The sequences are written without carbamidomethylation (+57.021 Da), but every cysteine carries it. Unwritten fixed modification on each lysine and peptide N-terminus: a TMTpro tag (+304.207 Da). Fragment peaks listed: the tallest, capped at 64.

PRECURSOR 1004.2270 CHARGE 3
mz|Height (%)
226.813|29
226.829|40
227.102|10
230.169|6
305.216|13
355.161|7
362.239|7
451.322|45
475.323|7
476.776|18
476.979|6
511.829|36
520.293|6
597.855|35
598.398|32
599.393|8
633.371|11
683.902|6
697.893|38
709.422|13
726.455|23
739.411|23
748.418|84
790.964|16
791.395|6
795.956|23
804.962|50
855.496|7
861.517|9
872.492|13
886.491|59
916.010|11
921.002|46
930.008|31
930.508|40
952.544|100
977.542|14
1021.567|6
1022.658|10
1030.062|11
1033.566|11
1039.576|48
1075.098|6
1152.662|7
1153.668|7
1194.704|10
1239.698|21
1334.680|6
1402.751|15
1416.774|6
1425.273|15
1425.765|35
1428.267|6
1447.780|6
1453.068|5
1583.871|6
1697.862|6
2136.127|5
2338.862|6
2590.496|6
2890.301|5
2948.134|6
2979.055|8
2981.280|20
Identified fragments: 451.322 y(1); 598.398 y(2); 726.455 y(3); 855.496 y(4); 952.544 y(5); 476.776 y(5)^2+; 1039.576 y(6); 520.293 y(6)^2+; 1152.662 y(7); 1239.698 y(8); 1402.751 y(9); 362.239 b(1); 475.323 b(2); 1022.658 b(4); 511.829 b(4)^2+; 1194.704 b(6); 597.855 b(6)^2+; 633.371 b(7)^2+; 697.893 b(8)^2+; 748.418 b(9)^2+; 804.962 b(10)^2+; 886.491 b(11)^2+; 930.008 b(12)^2+; 1030.062 b(14)^2+; 709.422 y(3)-NH3; 1021.567 y(6)-H2O; 739.411 b(9)-H2O^2+; 795.956 b(10)-H2O^2+; 921.002 b(12)-H2O^2+; 977.542 b(13)-H2O^2+; 227.102 int(PE); 355.161 int(PEQ); 305.216 intact tag; 930.508 b(12)^2+ isotope; 1153.668 y(7) isotope
Possible sequences:
1. GIKDGDAETLYSLSPEQFK - 0.99
Mods: only the fixed ones | Chemical formula: C117[13C]21H219N25[15N]6O42 | Monoisotopic mass: 3009.6481 Da | Matched intensity: 74% | Backbone bonds with an ion: 16 of 18 | Protein match: Adventurous gliding motility protein U (Bd2374, Q6MKL4) | Location: 243-261 | Species: Bdellovibrio bacteriovorus | Neutral mass: 3009.659 Da

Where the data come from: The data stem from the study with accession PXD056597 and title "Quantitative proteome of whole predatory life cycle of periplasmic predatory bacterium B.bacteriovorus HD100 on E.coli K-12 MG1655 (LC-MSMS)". This one is from Bdellovibrio bacteriovorus HD100. Experimental condition: strain: HD100 and K-12 MG1655; material: cell pellet; genotype: wild type; medium: Ca/HEPES buffer. Digest: trypsin. Tandem mass spectra were obtained on Orbitrap Fusion Lumos.